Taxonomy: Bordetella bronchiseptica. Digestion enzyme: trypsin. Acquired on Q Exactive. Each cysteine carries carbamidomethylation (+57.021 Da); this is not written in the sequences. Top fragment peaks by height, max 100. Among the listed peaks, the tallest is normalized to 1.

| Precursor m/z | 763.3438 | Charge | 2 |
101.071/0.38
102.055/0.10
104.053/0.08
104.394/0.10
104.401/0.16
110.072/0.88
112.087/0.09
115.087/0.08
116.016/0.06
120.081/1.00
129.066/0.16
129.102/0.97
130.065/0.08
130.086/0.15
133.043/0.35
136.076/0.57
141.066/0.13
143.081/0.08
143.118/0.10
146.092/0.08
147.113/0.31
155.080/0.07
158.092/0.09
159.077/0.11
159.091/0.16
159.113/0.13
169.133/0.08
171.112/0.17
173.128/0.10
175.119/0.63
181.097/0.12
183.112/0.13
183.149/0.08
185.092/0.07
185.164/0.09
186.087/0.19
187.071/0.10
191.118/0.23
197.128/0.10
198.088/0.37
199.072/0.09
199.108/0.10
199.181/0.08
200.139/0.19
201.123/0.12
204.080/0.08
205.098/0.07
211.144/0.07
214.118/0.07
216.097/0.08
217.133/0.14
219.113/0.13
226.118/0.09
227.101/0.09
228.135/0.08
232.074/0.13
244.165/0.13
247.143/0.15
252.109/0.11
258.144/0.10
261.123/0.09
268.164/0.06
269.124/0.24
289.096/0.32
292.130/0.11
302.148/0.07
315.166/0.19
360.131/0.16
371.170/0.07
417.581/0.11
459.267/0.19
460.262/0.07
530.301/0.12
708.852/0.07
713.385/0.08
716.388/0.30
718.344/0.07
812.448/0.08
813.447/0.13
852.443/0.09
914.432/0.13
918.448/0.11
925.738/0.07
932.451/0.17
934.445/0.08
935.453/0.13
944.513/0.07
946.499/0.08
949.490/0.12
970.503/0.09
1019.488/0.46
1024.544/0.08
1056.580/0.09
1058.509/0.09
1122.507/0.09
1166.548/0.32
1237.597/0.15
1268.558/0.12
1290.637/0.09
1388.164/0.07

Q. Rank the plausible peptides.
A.
  AGCAFSTDWAGVQR (0.99)

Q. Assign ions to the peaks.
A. 101.071 a_2, 112.087 imm(R-NH3), 120.081 imm(F), 129.066 b_2, 133.043 imm(C(cam)), 158.092 y_1-NH3, 159.091 imm(W), 175.119 y_1, 228.135 internal AGV, 289.096 b_3, 360.131 b_4, 459.267 y_4, 530.301 y_5, 716.388 y_6, 914.432 y_8-H2O, 932.451 y_8, 1019.488 y_9, 1166.548 y_10, 1237.597 y_11

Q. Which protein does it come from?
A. RNA methylase, PF01170 family (L490_3464, A0ABR4RIM5), residues 150 to 163.

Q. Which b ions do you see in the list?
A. b2, b3 and b4.

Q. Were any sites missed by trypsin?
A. None.

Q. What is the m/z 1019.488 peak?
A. mz=1019.488; ion=y_9; description=the last 9 residues (STDWAGVQR), charge 1+